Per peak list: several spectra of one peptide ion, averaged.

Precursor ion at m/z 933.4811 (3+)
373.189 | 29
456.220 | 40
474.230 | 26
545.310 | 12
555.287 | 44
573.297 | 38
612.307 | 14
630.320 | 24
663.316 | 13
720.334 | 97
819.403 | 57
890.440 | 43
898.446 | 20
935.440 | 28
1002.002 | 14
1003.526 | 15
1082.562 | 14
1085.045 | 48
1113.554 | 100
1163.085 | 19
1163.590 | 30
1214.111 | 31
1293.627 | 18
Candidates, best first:
* LVC[Carbamidomethyl]TVGPATSRPDQLEALAVGGM[Oxidation]NVAR (0.90)
Bond coverage: 10 of 26 | Order not fixed by the main ion series: L1-V2, P7-A17, G22-R27
Peak annotations: b3 (373.189) | b4-18 (456.220) | b4 (474.230) | a5 (545.310) | b5-18 (555.287) | b5 (573.297) | b6-18 (612.307) | b6 (630.320) | y6 (663.316) | y7 (720.334) | y8 (819.403) | y9 (890.440) | b17(2+) (898.446) | y10 (1003.526) | y21(2+) (1085.045) | y22(2+) (1113.554) | y23(2+) (1163.085) | y23(2+) isotope (1163.590) | y25(2+) (1293.627)

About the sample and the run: Sample: Zea mays. Peptides were fragmented with CID.